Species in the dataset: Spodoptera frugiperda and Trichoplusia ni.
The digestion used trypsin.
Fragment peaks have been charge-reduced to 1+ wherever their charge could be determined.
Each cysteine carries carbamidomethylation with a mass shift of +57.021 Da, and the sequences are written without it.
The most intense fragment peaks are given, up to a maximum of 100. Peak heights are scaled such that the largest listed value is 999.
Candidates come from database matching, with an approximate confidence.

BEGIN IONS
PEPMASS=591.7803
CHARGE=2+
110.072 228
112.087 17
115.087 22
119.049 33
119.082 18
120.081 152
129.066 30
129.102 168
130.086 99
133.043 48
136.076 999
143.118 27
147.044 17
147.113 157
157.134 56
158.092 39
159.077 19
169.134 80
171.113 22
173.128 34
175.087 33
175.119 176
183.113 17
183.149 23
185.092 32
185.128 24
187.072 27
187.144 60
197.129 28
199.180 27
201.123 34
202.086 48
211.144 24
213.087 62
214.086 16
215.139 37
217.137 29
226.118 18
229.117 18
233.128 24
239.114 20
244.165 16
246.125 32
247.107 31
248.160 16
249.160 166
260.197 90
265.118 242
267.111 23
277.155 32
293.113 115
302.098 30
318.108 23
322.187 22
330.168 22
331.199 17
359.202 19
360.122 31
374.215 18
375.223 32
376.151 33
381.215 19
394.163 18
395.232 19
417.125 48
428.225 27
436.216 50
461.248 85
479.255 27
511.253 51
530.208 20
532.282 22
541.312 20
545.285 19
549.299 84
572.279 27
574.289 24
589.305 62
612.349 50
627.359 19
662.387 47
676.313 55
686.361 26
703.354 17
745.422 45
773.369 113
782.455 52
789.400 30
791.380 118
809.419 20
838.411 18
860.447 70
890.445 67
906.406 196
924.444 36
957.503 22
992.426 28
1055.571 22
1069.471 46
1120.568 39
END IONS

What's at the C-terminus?
That is lysine (K).

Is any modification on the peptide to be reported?
No reportable modification.

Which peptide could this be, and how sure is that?
YETLDADDIK (99%)

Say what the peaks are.
147.11 is y1 | 260.20 is y2 | 375.22 is y3 | 676.31 is y6 | 789.40 is y7 | 890.45 is y8 | 293.11 is b2 | 394.16 is b3 | 129.10 is y1-H2O | 130.09 is y1-NH3 | 376.15 is b3-H2O | 265.12 is a2 | 302.10 is int(DAD) | 330.17 is int(TLD) | 417.13 is int(DADD) | 136.08 is imm Y

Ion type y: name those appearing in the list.
y1, y2, y3, y6, y7 and y8.